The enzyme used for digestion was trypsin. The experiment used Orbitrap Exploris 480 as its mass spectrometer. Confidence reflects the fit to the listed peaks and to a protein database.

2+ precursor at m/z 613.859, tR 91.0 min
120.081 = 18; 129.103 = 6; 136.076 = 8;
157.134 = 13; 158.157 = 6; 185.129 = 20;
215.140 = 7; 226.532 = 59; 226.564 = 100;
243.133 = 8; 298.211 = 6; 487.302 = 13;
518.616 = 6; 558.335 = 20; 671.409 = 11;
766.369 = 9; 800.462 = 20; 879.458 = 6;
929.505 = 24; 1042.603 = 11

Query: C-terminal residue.
R (arginine).

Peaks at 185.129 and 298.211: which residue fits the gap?
They sit 113.082 apart, and that matches leucine or isoleucine (L/I) (residue mass 113.084).

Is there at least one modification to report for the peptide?
None to report.

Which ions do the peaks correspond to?
* 487.302 = y(5)
* 558.335 = y(6)
* 671.409 = y(7)
* 800.462 = y(8)
* 929.505 = y(9)
* 1042.603 = y(10)
* 185.129 = b(2)
* 298.211 = b(3)
* 157.134 = a(2)

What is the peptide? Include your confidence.
ALLEELAAAVAR
Match confidence: near certain

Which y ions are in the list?
y5, y6, y7, y8, y9 and y10.

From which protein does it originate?
Sec1-like protein (DAEQUDRAFT_720163, A0A165UIQ4, Daedalea quercina), residues 144 to 155; number of other genes with the same peptide: 1.

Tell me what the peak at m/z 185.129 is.
The identity of the m/z 185.129 peak is b(2): the first 2 residues (AL), charge 1+.

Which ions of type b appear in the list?
b2 and b3.